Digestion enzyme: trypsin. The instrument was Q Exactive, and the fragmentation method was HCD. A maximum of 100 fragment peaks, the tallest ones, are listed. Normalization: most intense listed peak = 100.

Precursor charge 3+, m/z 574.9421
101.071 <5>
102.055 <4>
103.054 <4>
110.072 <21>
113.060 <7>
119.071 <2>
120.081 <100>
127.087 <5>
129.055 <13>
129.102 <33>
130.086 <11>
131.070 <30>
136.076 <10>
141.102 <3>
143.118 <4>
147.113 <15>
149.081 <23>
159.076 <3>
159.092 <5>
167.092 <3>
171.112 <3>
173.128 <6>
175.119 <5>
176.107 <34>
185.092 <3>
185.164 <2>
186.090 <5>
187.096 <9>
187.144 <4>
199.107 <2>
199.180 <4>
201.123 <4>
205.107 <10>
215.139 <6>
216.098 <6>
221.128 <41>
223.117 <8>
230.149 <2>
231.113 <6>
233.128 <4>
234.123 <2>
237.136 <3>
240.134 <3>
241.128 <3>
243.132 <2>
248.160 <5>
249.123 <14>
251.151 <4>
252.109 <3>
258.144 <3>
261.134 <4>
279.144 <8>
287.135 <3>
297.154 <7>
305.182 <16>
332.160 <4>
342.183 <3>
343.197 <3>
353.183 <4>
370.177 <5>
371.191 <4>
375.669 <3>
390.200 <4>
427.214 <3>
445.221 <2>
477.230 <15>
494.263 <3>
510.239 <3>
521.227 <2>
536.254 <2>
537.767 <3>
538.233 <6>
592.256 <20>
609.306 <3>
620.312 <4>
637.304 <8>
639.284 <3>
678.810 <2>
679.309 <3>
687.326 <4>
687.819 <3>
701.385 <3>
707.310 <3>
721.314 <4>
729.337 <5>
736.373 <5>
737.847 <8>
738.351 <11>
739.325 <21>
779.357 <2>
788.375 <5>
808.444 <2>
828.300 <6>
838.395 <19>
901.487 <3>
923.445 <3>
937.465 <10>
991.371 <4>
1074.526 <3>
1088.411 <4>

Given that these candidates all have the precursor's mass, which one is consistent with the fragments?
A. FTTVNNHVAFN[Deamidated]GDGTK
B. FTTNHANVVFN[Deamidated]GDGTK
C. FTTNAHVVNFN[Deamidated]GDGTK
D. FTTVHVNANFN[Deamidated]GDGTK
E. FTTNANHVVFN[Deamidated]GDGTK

The answer is E, FTTNANHVVFN[Deamidated]GDGTK.

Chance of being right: 99%
Fragment annotation: 110.072 (imm H) | 120.081 (imm F) | 129.102 (y1-H2O+) | 130.086 (y1-NH3+) | 147.113 (y1+) | 159.076 (int. GT) | 216.098 (int. TN) | 221.128 (a2+) | 230.149 (y2-H2O+) | 231.113 (b2-H2O+) | 237.136 (int. HV) | 248.160 (y2+) | 249.123 (b2+) | 252.109 (int. NH) | 287.135 (int. TNA) | 305.182 (y3+) | 332.160 (b3-H2O+) | 477.230 (y5+) | 537.767 (y10++) | 592.256 (y6+) | 678.810 (y13-NH3++) | 679.309 (y13-NH3++ M+1) | 687.326 (y13++) | 721.314 (y7-H2O+) | 737.847 (y14++) | 738.351 (y14++ M+1) | 739.325 (y7+) | 788.375 (y15++) | 838.395 (y8+) | 937.465 (y9+) | 1074.526 (y10+)